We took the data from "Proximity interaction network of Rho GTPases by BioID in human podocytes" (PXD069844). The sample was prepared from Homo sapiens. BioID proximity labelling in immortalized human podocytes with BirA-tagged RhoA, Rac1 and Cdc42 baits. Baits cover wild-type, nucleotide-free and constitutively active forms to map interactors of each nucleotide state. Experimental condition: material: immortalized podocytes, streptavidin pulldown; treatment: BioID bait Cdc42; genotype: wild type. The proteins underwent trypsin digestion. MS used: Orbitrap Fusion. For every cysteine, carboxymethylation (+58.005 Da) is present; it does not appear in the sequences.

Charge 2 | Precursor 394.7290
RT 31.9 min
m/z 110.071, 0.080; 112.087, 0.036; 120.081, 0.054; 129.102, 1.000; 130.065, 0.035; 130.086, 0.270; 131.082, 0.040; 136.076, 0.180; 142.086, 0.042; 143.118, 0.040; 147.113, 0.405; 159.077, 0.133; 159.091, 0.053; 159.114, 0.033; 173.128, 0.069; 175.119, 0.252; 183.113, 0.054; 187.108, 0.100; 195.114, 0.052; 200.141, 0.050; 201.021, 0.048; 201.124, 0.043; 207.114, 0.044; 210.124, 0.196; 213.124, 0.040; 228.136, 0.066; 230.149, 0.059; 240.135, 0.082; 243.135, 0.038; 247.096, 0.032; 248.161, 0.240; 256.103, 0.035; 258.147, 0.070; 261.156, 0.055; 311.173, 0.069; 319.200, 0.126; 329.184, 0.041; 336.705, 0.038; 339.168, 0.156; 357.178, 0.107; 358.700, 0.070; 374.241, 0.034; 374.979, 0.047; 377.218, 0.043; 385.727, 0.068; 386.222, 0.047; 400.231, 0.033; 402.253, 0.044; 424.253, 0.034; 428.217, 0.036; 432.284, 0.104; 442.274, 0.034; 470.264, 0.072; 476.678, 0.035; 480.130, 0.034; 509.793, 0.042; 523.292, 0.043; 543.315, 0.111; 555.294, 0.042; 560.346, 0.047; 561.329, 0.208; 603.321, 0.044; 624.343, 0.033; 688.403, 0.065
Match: [+27.9949]-AKELATK (confidence 90%)
Modified residues: formylation on the N-terminus | Molecular formula: C34H61N9O12 | Precursor error: -0.7 ppm | Matched intensity: 61% | Cleavages seen: 5 of 6 | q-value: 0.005 | Source protein: Large ribosomal subunit protein eL8 (RPL7A, P62424) | Protein positions: 258-264
Ions assigned: 129.10 y1-H2O; 130.09 y1-NH3; 147.11 y1; 200.14 a2; 210.12 b2-H2O; 228.14 b2; 230.15 y2-H2O; 240.14 int KE-H2O; 243.14 int EL; 248.16 y2; 258.15 int KE; 319.20 y3; 329.18 a3; 336.71 y6-NH3(2+); 339.17 b3-H2O; 357.18 b3; 385.73 precursor-H2O(2+); 386.22 precursor-NH3(2+); 432.28 y4; 470.26 b4; 523.29 b5-H2O; 543.32 y5-H2O; 561.33 y5; 624.34 b6-H2O